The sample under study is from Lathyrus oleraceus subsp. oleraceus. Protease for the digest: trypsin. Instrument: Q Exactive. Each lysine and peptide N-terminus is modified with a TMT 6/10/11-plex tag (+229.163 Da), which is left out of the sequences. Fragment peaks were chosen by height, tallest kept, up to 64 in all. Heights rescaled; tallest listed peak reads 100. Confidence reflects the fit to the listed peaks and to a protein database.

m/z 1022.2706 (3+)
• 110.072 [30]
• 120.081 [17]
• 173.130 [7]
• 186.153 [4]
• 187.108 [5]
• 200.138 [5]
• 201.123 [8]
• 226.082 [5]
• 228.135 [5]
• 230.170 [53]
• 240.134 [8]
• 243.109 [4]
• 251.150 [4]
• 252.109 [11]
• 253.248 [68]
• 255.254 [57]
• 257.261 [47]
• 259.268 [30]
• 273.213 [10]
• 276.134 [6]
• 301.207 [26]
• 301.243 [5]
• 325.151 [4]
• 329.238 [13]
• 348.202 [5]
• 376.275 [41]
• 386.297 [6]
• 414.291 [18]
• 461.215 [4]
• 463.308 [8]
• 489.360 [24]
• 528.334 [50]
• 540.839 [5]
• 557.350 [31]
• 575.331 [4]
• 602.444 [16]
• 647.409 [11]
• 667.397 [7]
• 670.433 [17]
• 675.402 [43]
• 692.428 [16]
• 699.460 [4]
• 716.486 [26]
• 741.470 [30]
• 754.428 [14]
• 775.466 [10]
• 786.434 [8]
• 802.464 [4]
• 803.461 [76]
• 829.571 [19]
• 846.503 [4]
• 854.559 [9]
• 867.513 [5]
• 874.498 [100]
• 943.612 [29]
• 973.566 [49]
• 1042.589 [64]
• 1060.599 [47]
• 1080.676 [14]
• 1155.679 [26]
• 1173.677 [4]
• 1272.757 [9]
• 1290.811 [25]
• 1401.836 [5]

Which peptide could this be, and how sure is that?
AINFQAVSIVSSSIQPLHNLNLLK
How sure: 0.99

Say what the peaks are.
- y1, 376.275
- y2, 489.360
- y3, 602.444
- y4, 716.486
- y5, 829.571
- y6, 943.612
- y7, 1080.676
- y7^2, 540.839
- y9, 1290.811
- b1, 301.207
- b2, 414.291
- b3, 528.334
- b4, 675.402
- b5, 803.461
- b6, 874.498
- b7, 973.566
- b8, 1060.599
- b9, 1173.677
- b10, 1272.757
- y4-17, 699.460
- y10-17, 1401.836
- b5-17, 786.434
- b8-18, 1042.589
- b9-18, 1155.679
- a1, 273.213
- a2, 386.297
- a4, 647.409
- a5, 775.466
- a6, 846.503
- int(SI-28), 173.130
- int(VS), 187.108
- int(IN-28), 200.138
- int(SI), 201.123
- int(IN), 228.135
- int(LH), 251.150
- int(HN), 252.109
- int(FQ), 276.134
- int(PLH), 348.202
- int(NFQA), 461.215
- int(PLHNL), 575.331
- H immonium, 110.072
- F immonium, 120.081
- tag ion, 230.170

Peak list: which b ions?
b1, b2, b3, b4, b5, b6, b7, b8, b9 and b10.

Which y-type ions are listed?
y1, y2, y3, y4, y5, y6, y7 and y9.

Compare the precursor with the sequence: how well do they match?
Error in ppm: +1.6 (calculated m/z 1022.2690).